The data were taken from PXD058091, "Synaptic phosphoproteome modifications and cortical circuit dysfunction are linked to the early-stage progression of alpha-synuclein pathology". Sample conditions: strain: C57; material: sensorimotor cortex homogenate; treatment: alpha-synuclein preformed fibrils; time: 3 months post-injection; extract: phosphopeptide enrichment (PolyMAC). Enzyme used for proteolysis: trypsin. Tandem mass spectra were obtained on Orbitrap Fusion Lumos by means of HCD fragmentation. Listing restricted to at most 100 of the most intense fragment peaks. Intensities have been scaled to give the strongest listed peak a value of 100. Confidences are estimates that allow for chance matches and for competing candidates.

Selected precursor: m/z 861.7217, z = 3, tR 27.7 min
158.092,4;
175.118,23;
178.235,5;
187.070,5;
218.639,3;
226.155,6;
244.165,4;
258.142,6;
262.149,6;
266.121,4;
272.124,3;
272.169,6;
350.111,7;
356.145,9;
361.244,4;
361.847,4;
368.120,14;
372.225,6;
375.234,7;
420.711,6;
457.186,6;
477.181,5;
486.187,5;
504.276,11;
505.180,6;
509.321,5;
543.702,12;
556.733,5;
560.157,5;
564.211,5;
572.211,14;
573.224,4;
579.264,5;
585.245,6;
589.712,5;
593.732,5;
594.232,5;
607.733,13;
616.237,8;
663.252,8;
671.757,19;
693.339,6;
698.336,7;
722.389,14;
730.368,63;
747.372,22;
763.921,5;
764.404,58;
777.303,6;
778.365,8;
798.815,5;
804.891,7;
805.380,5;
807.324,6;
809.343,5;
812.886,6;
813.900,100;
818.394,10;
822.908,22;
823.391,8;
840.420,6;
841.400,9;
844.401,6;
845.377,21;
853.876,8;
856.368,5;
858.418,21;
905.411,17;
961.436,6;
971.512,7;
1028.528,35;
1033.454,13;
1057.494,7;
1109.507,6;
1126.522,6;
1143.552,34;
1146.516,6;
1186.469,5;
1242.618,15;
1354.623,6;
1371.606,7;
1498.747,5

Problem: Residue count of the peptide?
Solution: Number of residues: 24.

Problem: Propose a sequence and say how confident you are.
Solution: DN(deam)HHQGSHGDGAQVNGIQPEEISR [fairly confident]

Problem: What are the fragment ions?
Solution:
* 158.092 = y1-17
* 175.118 = y1
* 262.149 = y2
* 350.111 = b3-18
* 356.145 = internal-PEE
* 368.120 = b3
* 375.234 = y3
* 420.711 = y7-18^2
* 477.181 = b9-18^2
* 486.187 = b9^2
* 504.276 = y4
* 505.180 = b4
* 543.702 = b10^2
* 572.211 = b11^2
* 607.733 = b12^2
* 663.252 = b13-17^2
* 671.757 = b13^2
* 730.368 = y6
* 777.303 = b7
* 840.420 = y7-18
* 841.400 = y7-17
* 858.418 = y7
* 971.512 = y8
* 1028.528 = y9